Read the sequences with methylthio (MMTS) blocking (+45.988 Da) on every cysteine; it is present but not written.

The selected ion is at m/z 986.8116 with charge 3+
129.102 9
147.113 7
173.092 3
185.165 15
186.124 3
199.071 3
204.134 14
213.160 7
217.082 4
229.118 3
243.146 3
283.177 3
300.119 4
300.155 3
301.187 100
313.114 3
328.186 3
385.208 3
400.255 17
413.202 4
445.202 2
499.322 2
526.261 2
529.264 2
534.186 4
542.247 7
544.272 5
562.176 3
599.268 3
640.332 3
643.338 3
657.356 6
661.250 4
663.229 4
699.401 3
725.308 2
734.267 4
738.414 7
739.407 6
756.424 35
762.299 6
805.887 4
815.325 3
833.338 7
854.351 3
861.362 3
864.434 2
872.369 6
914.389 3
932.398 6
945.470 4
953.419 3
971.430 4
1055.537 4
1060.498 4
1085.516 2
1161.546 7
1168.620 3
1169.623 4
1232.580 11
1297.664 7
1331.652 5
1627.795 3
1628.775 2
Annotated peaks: y1-H2O (129.102) | y1 (147.113) | internal AT (173.092) | a2 (185.165) | y2-H2O (186.124) | internal SE-H2O (199.071) | y2 (204.134) | b2 (213.160) | internal SE (217.082) | internal DL (229.118) | internal NK (243.146) | y3-H2O (283.177) | internal PSD (300.119) | internal LEG (300.155) | y3 (301.187) | b3 (328.186) | y4 (400.255) | internal PSDL (413.202) | internal DSNK (445.202) | y5 (499.322) | b5 (529.264) | internal PSDLE (542.247) | internal PSDLEG (599.268) | b6-NH3 (640.332) | b6 (657.356) | y7 (699.401) | b7-H2O (738.414) | b7 (756.424) | b16-NH3++ (805.887) | y9 (945.470) | b10 (1055.537) | y10 (1060.498) | y11 (1161.546) | b11 (1168.620) | b11 isotope (1169.623) | y12 (1232.580) | b12 (1297.664) | y13 (1331.652)
Interpretation: LVDSNKVPSDLEGGSEVATDMDAEVVPGK
How sure: secure, 99%
Molecular formula: C124H204N32O49S
Calculated monoisotopic mass: 2957.4176 Da
Mass error: -1.6 ppm
Intensity explained: 78%
Backbone bonds with an ion: 19 of 28
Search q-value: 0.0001
From protein: Uncharacterized protein (AXG93_1823s1020, A0A176VWK6)
Protein positions: 1442-1470
Measured neutral mass: 2957.413 Da

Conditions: The analysed material came from Marchantia polymorpha. The protease used was trypsin. For these measurements the instrument was Orbitrap Exploris 480 and fragmentation was done by HCD.